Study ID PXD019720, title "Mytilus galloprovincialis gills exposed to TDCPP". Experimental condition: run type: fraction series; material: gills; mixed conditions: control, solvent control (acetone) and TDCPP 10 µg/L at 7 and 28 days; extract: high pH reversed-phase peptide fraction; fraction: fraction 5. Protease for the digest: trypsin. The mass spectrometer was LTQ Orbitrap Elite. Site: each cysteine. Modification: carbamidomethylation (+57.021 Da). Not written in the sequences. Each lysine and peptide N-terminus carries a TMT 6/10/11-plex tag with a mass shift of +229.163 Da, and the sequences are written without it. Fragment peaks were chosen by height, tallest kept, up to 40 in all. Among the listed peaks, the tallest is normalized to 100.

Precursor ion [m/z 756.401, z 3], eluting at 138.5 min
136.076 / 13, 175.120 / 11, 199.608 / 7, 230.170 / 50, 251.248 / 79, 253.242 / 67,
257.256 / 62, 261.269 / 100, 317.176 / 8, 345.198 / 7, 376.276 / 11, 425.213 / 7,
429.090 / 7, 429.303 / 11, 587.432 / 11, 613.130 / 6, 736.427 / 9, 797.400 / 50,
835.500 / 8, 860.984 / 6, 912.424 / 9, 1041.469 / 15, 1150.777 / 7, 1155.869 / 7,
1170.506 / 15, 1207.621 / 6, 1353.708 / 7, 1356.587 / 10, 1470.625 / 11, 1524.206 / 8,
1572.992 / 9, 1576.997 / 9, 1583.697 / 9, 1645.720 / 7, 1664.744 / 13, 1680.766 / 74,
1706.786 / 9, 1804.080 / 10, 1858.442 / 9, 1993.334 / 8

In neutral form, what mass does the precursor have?
Take the m/z, subtract 1.00728, multiply what remains by 3, and you get 2266.181 Da.

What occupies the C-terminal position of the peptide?
Arginine, symbol R.

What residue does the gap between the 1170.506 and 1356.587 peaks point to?
The interval measures 186.081 and matches tryptophan (W), residue mass 186.079.

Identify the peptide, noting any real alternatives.
#1 KPLNWEEDMQLYSR 99%

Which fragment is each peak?
y1	175.120
y3	425.213
y6	797.400
y7	912.424
y8	1041.469
y9	1170.506
y10	1356.587
y11	1470.625
y12	1583.697
y13	1680.766
b1	587.432
Imm-Y	136.076
intact tag	230.170

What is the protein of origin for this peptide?
Ciliogenesis-associated TTC17-interacting protein (MGAL_10B050850, A0A8B6ELN6), residues 291 to 304.

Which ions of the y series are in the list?
y1, y3, y6, y7, y8, y9, y10, y11, y12 and y13.

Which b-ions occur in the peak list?
b1.